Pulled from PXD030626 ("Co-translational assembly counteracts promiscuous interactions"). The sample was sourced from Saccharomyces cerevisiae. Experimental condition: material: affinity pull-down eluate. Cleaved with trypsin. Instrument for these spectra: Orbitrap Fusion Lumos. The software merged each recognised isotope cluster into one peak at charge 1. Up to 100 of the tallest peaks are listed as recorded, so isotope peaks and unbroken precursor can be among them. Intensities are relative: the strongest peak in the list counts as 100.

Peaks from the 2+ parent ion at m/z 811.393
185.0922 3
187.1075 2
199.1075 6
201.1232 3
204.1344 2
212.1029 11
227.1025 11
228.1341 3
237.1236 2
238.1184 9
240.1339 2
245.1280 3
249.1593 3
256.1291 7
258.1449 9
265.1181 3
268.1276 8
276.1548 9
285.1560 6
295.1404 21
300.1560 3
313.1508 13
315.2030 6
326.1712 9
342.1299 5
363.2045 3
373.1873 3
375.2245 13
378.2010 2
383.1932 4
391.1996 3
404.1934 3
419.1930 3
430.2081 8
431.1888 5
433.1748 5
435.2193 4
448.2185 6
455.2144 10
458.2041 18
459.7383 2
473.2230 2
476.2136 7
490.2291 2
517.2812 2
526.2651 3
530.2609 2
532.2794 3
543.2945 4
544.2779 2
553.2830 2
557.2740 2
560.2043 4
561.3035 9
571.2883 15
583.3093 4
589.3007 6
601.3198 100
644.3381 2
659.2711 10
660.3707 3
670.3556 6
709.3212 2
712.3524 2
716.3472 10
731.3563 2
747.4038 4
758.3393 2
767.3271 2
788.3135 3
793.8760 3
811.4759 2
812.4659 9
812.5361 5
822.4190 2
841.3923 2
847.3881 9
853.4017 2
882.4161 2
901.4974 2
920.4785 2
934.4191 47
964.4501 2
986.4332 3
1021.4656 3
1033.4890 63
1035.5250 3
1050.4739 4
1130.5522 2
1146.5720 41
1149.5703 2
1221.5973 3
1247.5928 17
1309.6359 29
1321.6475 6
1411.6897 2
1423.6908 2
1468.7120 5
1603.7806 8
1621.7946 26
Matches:
#1 GPGTYIVSMDPEVEK, probability 99%
Elemental formula: C71H112N16O25S | Monoisotopic mass: 1620.7705 Da | Intensity explained: 69% | Cleavages seen: 10 of 14 | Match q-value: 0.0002 | Protein's organism: Saccharomyces cerevisiae | Order not shown by the fragments: G1-G3, P11-E12, E14-K15
Fragment ions:
187.11: VS internal
199.11: PE-CO internal
212.10: b3
227.10: PE internal
237.12: TY-CO internal
238.12: PGT-H2O internal
256.13: PGT internal
258.14: y2-H2O
265.12: TY internal
276.15: y2
285.16: a4
295.14: b4-H2O
313.15: b4
326.17: PEV internal
342.13: DPE internal
375.22: y3
378.20: TYI internal
419.19: PGTY internal
433.17: VSMD internal
448.22: a5
455.21: PEVE internal
458.20: b5-H2O
476.21: b5
532.28: PGTYI internal
561.30: a6
571.29: b6-H2O
583.31: y5-H2O
589.30: b6
601.32: y5
670.36: b7-H2O
716.35: y6
847.39: y7
934.42: y8
1021.47: b10
1033.49: y9
1146.57: y10
1309.64: y11